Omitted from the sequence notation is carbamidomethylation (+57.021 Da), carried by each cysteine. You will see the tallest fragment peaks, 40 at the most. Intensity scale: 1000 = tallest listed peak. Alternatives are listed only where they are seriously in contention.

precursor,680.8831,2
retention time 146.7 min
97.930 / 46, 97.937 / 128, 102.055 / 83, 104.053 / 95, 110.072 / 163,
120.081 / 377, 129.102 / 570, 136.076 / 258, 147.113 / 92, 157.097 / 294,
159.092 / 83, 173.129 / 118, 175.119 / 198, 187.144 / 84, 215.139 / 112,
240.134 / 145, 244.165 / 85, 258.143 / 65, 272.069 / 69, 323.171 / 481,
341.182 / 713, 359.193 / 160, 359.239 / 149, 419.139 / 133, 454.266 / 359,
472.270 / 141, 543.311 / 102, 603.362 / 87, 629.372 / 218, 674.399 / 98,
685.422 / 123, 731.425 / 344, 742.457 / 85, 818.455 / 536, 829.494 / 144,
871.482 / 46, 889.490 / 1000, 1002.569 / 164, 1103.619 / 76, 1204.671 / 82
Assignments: {"104.053": "imm. M", "129.102": "a1", "157.097": "b1", "175.119": "y1", "187.144": "int. TL-CO", "215.139": "int. TL", "240.134": "b2-H2O", "258.143": "b2", "341.182": "b3-H2O", "359.193": "b3", "359.239": "y3", "454.266": "b4-H2O", "472.270": "b4", "543.311": "b5", "603.362": "y5", "674.399": "y6", "731.425": "y7", "818.455": "y8", "871.482": "y9-H2O", "889.490": "y9", "1002.569": "y10", "1103.619": "y11", "1204.671": "y12"}
Likeliest peptide: [+43.0058]-ITTLASGAMIALR
Assignment confidence: 90%
Alternative assignments: none close
Modifications: carbamylation on the N-terminus | Formula: C58H105N17O18S | Calculated monoisotopic mass: 1359.7544 Da | Matched intensity: 68% | Bonds covered: 10 of 12 | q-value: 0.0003 | Order not shown by the fragments: M9-I10, A11-L12

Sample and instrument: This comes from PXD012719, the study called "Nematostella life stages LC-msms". Organism: Nematostella vectensis. The proteins were cleaved with trypsin. Precursors were fragmented using HCD; instrument: Q Exactive.